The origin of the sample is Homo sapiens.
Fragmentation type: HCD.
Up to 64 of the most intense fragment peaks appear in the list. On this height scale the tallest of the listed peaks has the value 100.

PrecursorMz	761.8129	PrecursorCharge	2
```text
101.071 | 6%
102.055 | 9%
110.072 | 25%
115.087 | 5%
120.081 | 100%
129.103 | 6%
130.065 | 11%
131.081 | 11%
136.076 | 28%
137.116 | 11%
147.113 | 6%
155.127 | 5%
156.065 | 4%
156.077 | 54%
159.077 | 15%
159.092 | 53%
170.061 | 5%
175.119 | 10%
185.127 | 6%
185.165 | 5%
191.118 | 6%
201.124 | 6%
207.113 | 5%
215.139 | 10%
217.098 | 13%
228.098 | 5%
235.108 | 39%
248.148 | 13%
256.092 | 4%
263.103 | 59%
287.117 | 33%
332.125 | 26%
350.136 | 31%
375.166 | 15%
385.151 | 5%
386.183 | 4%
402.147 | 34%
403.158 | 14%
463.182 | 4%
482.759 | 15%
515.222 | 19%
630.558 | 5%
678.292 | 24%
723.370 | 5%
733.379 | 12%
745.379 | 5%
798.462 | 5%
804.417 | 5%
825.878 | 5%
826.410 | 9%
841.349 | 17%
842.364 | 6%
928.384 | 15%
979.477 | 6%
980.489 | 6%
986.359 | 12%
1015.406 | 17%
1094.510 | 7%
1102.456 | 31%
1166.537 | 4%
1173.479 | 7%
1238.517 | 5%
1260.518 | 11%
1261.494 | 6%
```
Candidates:
1) FDSASSSYYLDMH	99%
PTMs: none; Molecular formula: C67H91N15O24S; Calculated monoisotopic mass: 1521.6082 Da; Precursor mass error: +2.0 ppm; Explained intensity: 63%; Bond coverage: 11 of 12; Taxon: Homo sapiens
Identified fragments: 110.072 -> Imm-H, 120.081 -> Imm-F, 131.081 -> internal SA-CO, 136.076 -> Imm-Y, 156.077 -> y1, 159.077 -> internal SA, 235.108 -> a2, 263.103 -> b2, 287.117 -> y2, 332.125 -> b3-H2O, 350.136 -> b3, 402.147 -> y3, 403.158 -> b4-H2O, 515.222 -> y4, 678.292 -> y5, 841.349 -> y6, 928.384 -> y7, 1015.406 -> y8, 1102.456 -> y9, 1173.479 -> y10, 1260.518 -> y11